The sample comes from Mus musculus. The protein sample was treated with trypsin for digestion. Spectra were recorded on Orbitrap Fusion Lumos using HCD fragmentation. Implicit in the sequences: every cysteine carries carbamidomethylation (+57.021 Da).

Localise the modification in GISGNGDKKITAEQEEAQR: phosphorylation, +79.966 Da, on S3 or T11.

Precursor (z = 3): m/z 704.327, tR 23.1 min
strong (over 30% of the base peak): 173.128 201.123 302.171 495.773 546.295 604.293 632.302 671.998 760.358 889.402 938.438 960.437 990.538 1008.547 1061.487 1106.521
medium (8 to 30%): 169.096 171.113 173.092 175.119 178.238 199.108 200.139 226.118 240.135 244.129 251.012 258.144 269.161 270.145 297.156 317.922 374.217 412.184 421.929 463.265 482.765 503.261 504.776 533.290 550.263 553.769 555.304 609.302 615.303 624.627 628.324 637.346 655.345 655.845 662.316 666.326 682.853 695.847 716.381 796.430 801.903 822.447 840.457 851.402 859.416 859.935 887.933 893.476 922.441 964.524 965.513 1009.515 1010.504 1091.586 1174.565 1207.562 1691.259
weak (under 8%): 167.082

Position of the modification: S3. Written out: GIS[+79.9663]GNGDKKITAEQEEAQR. Judged by y14++ at 801.903, y9 at 1061.487 and y10 at 1174.565, the fit is to S3 and not to T11.

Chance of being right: 0.90
Fragment ions: {"1061.487": "y9", "632.302": "y5", "760.358": "y6", "889.402": "y7", "960.437": "y8", "503.261": "y4", "1174.565": "y10", "240.135": "b3-H3PO4", "175.119": "y1", "374.217": "y3", "801.903": "y14++", "171.113": "b2", "297.156": "b4-H3PO4"}